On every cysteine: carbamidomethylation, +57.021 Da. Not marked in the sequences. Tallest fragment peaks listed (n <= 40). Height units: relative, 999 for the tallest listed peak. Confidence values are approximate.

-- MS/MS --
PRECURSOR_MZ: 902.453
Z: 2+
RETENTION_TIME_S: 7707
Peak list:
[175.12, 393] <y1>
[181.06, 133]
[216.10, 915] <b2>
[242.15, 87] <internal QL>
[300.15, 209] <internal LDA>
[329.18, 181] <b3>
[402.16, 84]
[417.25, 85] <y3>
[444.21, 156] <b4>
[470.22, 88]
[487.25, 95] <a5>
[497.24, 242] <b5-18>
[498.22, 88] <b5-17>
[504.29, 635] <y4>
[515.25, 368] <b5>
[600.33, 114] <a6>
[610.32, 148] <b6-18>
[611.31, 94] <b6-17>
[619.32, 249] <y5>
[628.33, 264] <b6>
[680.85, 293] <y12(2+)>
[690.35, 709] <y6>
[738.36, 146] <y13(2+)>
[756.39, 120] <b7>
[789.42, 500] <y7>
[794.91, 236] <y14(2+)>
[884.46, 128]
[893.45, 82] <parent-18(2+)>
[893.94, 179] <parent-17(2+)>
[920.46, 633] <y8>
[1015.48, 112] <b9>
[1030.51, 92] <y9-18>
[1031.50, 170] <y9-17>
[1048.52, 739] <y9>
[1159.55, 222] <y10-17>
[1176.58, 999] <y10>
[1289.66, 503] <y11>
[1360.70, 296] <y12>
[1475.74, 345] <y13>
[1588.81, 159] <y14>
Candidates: {"SQLDALQQMVADSNKR": 0.99}
PTMs: none
Elemental formula: C73H126N24O27S
Bonds covered: 13 of 15
Specificity: one end was not made by the enzyme
Order taken from the database: S1-Q2, N14-K15

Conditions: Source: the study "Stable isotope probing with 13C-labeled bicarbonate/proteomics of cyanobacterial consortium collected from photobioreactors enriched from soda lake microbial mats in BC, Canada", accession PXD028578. organism=Phormidium sp. OSCR. Experimental condition: material: cell pellet; treatment: 13C-bicarbonate (2% 13C); setting: stirred photobioreactor, 16:8 h light:dark. The protein sample was treated with trypsin for digestion. Peptides were fragmented with HCD and the spectra were recorded on Q Exactive.